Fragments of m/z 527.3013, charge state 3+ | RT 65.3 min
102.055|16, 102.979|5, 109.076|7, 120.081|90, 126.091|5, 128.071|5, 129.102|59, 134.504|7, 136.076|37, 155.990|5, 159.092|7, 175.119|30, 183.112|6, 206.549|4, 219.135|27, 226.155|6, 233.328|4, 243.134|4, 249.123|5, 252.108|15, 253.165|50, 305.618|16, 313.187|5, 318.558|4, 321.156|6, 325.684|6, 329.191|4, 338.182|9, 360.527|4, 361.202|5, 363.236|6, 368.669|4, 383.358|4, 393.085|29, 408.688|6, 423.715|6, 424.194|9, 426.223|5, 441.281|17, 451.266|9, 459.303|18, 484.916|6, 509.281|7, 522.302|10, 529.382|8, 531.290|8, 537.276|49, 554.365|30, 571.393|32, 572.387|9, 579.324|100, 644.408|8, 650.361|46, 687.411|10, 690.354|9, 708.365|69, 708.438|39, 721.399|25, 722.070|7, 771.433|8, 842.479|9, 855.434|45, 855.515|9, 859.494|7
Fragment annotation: {"175.119": "y1 +R", "459.303": "y3 +LK[Carbamyl]", "572.387": "y4 +L", "687.411": "y5 +D", "859.494": "y7 +AT", "252.108": "b2 +HN", "424.194": "b4 +TA", "537.276": "b5 +L", "650.361": "b6 +L", "325.684": "b6(2+)", "721.399": "b7 +A", "361.202": "b7(2+)", "329.191": "y2-NH3", "771.433": "y6-NH3", "509.281": "a5"}
Leading candidate: HNTALLAATDLLK[Carbamyl]R [probable]
Chemical formula: C68H118N22O21; Theoretical neutral mass: 1578.8842 Da; Cleavages seen: 9 of 13; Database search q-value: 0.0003; From protein: Ubiquinone biosynthesis monooxygenase COQ6, mitochondrial (Coq6, Q8R1S0); Species: Mus musculus; Neutral mass: 1578.882 Da; Order not fixed by the main ion series: H1-N2, T3-A4, A8-T9, L12-K13

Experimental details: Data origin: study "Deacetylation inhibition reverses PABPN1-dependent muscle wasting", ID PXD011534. The biological source of the sample is Mus musculus. The study asks how reduced PABPN1 levels cause muscle wasting by comparing proteome and acetylome of mouse muscles expressing shRNA against PABPN1 with control muscles. Acetylated peptides were enriched with anti-acetyl-lysine beads and analysed alongside total proteomes. Proteins were digested with trypsin. Tandem mass spectra were obtained on Q Exactive.